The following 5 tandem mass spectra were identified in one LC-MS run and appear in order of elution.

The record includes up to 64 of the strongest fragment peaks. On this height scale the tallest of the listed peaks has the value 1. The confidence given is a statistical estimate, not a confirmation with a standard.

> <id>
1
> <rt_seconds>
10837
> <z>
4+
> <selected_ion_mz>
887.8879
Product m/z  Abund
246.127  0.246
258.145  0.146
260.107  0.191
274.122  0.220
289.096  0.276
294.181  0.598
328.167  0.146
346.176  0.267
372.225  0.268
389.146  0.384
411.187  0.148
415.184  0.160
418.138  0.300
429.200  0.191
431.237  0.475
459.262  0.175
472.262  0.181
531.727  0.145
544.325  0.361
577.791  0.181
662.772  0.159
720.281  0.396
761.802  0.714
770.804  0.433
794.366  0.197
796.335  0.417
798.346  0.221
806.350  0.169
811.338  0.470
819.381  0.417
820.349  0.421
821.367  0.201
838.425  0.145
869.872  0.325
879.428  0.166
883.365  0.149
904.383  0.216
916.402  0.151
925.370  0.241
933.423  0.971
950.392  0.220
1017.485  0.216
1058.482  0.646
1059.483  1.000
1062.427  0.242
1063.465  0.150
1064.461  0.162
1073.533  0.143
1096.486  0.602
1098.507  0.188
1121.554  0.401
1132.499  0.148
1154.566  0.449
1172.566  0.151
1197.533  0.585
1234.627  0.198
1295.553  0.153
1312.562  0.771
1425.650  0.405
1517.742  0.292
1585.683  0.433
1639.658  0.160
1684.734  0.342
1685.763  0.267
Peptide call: PQPPVEEEDEHFDDTVVC(cam)LDTYNC(cam)DLHFK
Match confidence: 0.90
Modifications: carbamidomethylation on C18 and carbamidomethylation on C24
Monoisotopic mass: 3547.5184 Da
Observed mass: 3547.522 Da
Residues whose order the peaks leave open: P1-T15, C24-D25, F28-K29
Explained peaks: 294.18 y2, 431.24 y3, 544.33 y4, 819.38 y6, 933.42 y7, 1096.49 y8, 1197.53 y9, 1312.56 y10, 1425.65 y11, 1585.68 y12, 1684.73 y13, 883.37 b15^2, 916.40 y7-NH3, 1295.55 y10-NH3, 389.15 int(C(cam)LD), 472.26 int(VVC(cam)L)

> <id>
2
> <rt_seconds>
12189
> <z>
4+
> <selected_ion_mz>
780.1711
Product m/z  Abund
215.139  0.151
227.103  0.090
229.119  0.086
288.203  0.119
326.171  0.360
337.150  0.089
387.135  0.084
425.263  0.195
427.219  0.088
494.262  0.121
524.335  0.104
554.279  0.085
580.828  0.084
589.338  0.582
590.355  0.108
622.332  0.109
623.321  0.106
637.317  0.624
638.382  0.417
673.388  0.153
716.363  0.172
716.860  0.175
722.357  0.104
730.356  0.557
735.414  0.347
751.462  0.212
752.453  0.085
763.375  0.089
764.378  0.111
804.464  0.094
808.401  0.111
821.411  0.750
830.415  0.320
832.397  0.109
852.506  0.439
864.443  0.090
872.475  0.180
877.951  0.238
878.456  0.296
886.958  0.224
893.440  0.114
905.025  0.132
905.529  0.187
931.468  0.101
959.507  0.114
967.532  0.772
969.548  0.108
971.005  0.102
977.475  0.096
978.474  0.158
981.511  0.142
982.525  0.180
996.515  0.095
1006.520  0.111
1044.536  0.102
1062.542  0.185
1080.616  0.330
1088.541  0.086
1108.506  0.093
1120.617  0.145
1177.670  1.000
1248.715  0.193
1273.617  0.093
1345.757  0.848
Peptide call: APREPAIHSEGQWVTLPAPLDTINVHLR
Match confidence: 0.99
Modifications: none
Monoisotopic mass: 3116.6520 Da
Observed mass: 3116.655 Da
Residues whose order the peaks leave open: A1-A6, G11-Q12, V14-T15, L27-R28
Explained peaks: 288.20 y2, 425.26 y3, 524.34 y4, 638.38 y5, 751.46 y6, 852.51 y7, 967.53 y8, 1080.62 y9, 1177.67 y10, 589.34 y10^2, 1248.72 y11, 1345.76 y12, 673.39 y12^2, 622.33 b6, 735.41 b7, 872.48 b8, 959.51 b9, 1088.54 b10, 1273.62 b12, 637.32 b12^2, 730.36 b13^2, 830.42 b15^2, 886.96 b16^2, 971.01 b18^2, 580.83 y10-NH3^2, 821.41 b15-H2O^2, 877.95 b16-H2O^2, 878.46 b16-NH3^2, 215.14 int(TL), 227.10 int(EP), 229.12 int(LD), 326.17 int(PLD), 427.22 int(PLDT), 494.26 int(PAPLD)

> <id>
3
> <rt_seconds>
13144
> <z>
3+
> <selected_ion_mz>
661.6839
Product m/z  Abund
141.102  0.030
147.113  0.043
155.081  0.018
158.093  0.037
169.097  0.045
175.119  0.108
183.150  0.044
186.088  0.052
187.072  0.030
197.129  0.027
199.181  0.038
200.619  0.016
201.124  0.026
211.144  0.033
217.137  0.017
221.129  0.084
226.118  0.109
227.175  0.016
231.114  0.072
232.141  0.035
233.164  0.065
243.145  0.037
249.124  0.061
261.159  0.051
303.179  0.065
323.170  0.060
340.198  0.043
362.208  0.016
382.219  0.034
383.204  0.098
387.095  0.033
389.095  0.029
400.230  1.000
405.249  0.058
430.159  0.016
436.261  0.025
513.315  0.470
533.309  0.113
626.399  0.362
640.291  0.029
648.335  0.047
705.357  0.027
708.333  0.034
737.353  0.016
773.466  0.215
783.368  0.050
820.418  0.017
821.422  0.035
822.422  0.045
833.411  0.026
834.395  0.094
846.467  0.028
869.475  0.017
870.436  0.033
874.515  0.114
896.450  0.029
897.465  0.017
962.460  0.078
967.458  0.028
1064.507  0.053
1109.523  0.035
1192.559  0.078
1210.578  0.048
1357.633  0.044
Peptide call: AGPPPIQDGEFTFLLPAGR
Match confidence: 0.98
Modifications: none
Monoisotopic mass: 1982.0262 Da
Observed mass: 1982.030 Da
Residues whose order the peaks leave open: A1-P3, P5-I6, Q7-G9
Explained peaks: 175.12 y1, 232.14 y2, 303.18 y3, 400.23 y4, 200.62 y4^2, 513.32 y5, 626.40 y6, 773.47 y7, 874.52 y8, 226.12 b3, 323.17 b4, 533.31 b6, 833.41 b9, 962.46 b10, 1109.52 b11, 1210.58 b12, 1357.63 b13, 158.09 y1-NH3, 382.22 y4-H2O, 383.20 y4-NH3, 822.42 y15-NH3^2, 1192.56 b12-H2O, 141.10 int(PA-CO), 155.08 int(GP), 169.10 int(PA), 183.15 int(PI-CO), 187.07 int(GE), 199.18 int(LL-CO), 211.14 int(PI), 221.13 int(FT-CO), 227.18 int(LL), 231.11 int(FT-H2O), 233.16 int(FL-CO), 249.12 int(FT), 261.16 int(FL), 362.21 int(TFL), 405.25 int(PPPI), 430.16 int(QDGE), 640.29 int(PIQDGE), 648.34 int(PPPIQD)

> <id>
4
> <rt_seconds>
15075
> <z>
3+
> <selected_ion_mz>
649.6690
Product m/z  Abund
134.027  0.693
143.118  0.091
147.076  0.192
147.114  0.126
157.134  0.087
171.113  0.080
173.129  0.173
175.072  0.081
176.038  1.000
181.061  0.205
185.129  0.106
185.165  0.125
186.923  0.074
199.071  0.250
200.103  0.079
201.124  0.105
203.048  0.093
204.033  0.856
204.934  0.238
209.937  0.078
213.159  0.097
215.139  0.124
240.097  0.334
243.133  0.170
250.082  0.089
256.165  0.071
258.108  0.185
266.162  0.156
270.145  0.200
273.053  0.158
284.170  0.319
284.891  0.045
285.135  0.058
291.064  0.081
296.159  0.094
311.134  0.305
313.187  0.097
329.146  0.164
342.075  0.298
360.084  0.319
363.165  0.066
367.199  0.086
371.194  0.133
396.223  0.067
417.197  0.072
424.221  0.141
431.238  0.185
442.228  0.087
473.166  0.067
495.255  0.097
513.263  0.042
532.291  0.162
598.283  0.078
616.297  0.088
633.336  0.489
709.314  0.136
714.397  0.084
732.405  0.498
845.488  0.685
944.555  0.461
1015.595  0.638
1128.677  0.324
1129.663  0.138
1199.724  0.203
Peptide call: (carb)-C(cam)SSLEQALAVLVTTFHK
Match confidence: 0.90
Modifications: carbamylation on the N-terminus and carbamidomethylation on C1
Monoisotopic mass: 1945.9931 Da
Observed mass: 1945.985 Da
Residues whose order the peaks leave open: C1-Q6
Explained peaks: 147.11 y1, 284.17 y2, 431.24 y3, 532.29 y4, 633.34 y5, 732.41 y6, 845.49 y7, 944.56 y8, 1015.60 y9, 1128.68 y10, 1199.72 y11, 266.16 y2-H2O, 714.40 y6-H2O, 256.17 int(ALA), 311.13 int(EQA-H2O), 313.19 int(QAL), 329.15 int(EQA), 371.19 int(LEQ), 417.20 int(SSLE), 442.23 int(LEQA)

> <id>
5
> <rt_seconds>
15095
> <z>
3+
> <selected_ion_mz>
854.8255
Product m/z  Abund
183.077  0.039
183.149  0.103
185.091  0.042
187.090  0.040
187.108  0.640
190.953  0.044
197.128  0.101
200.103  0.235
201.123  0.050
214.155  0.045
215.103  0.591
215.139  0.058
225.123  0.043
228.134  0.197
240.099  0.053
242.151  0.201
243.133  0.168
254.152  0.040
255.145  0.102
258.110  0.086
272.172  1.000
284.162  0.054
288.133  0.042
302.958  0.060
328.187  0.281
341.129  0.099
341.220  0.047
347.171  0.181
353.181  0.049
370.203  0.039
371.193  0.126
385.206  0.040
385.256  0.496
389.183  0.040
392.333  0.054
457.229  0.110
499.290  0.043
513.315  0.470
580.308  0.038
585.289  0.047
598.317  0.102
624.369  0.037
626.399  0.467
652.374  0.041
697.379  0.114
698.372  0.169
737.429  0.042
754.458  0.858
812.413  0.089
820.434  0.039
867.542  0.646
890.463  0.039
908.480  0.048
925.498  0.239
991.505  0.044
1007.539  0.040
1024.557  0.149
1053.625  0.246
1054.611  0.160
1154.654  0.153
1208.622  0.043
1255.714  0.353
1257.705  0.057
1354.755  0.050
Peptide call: (ac)-IKDVIEQLNLVTTWLQLQIPR
Match confidence: 0.90
Modifications: acetylation on the N-terminus
Monoisotopic mass: 2561.4581 Da
Observed mass: 2561.455 Da
Residues whose order the peaks leave open: I1-V11, P20-R21
Explained peaks: 272.17 y2, 385.26 y3, 513.32 y4, 626.40 y5, 754.46 y6, 867.54 y7, 1053.63 y8, 1255.71 y10, 255.15 y2-NH3, 737.43 y6-NH3, 187.11 int(DV-CO), 201.12 int(VT), 214.16 int(QL-CO), 215.10 int(DV), 215.14 int(IE-CO), 225.12 int(IE-H2O), 228.13 int(LN), 240.10 int(EQ-H2O), 242.15 int(QL), 243.13 int(IE), 258.11 int(EQ), 288.13 int(TW), 328.19 int(DVI), 341.22 int(LNL), 353.18 int(IEQ-H2O), 371.19 int(IEQ), 389.18 int(TTW), 457.23 int(DVIE)

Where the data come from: The specimen is from Homo sapiens. Sample conditions: material: cell line; strain: OVKATE. Fragmentation: HCD.